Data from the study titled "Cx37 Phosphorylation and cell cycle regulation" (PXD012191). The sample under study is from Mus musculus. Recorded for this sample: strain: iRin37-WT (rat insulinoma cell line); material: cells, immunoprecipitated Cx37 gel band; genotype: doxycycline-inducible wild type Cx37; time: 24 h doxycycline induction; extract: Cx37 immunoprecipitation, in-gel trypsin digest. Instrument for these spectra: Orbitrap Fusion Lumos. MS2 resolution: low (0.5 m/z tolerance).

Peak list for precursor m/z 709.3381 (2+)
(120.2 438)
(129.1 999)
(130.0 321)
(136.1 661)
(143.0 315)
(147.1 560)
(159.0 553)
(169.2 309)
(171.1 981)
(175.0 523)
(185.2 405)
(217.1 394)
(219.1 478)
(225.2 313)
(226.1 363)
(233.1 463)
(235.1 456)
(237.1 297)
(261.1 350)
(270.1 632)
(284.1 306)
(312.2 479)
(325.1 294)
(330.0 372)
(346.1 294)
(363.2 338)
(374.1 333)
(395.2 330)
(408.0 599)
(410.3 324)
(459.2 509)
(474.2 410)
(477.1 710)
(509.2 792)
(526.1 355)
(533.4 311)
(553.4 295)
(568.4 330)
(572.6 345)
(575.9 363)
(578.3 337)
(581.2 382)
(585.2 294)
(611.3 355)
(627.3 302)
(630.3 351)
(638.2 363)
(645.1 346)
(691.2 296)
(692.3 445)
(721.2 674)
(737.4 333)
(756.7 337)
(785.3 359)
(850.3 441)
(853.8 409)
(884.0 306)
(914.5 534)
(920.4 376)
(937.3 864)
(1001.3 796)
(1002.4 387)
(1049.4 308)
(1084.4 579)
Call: LGVFSEM(+15.99)ETNFK
Estimated confidence: 99%
Mods: oxidation on M7
Precursor mass error: +1.5 ppm
Bond coverage: 9 of 11
Taxon: Mus musculus
Stretches of unproven order: L1-G2, N10-F11
Annotation:
147.1 → y(1)
408.0 → y(3)
509.2 → y(4)
638.2 → y(5)
785.3 → y(6)
914.5 → y(7)
1001.3 → y(8)
171.1 → b(2)
270.1 → b(3)
143.0 → a(2)
120.2 → Imm-F
1002.4 → y(8) 13C